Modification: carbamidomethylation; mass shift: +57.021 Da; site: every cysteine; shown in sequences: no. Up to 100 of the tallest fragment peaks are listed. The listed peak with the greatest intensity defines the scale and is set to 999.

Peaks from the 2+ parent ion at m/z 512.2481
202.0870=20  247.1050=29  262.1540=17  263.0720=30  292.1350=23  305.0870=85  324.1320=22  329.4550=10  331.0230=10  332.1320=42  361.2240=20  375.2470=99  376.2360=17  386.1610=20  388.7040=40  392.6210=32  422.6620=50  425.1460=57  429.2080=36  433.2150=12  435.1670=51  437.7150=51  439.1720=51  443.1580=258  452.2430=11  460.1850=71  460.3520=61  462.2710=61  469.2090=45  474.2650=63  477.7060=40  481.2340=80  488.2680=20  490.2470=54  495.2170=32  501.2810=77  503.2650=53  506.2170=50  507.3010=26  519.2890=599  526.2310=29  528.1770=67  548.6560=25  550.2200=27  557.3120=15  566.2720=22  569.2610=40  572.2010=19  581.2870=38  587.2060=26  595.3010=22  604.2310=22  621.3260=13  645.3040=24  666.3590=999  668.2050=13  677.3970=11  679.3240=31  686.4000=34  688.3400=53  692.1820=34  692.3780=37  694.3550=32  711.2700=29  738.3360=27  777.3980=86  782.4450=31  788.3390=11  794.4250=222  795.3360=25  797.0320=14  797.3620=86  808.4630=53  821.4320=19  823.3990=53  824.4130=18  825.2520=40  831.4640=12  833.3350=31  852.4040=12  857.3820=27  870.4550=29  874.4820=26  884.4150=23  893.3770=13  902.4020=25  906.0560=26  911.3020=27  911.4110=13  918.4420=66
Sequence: DNQFGSISR
Reliability: very strong, 99%
Mods: none; Molecular formula: C42H66N14O16; Theoretical neutral mass: 1022.4781 Da; Precursor error: +3.4 ppm; Order not shown by the fragments: D1-N2, S6-I7, S8-R9
Peak labels: {"666.3590": "y6", "519.2890": "y5", "794.4250": "y7", "777.3980": "y7-NH3", "501.2810": "y5-H2O", "462.2710": "y4", "388.7040": "y7-H2O++", "202.0870": "a2", "262.1540": "y2"}

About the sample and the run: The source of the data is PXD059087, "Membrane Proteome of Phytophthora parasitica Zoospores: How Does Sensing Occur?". The sample comes from Phytophthora nicotianae. Recorded for this sample: material: zoospore flagella membrane fraction; time: zoospore stage; medium: V8 liquid medium, then 2% water agar for 7 days, zoospores released in water; extract: membrane-enriched (Mem-PER), SDS-PAGE gel band in-gel tryptic digest. The proteins had been digested by trypsin. What were the spectra measured on? timsTOF Pro.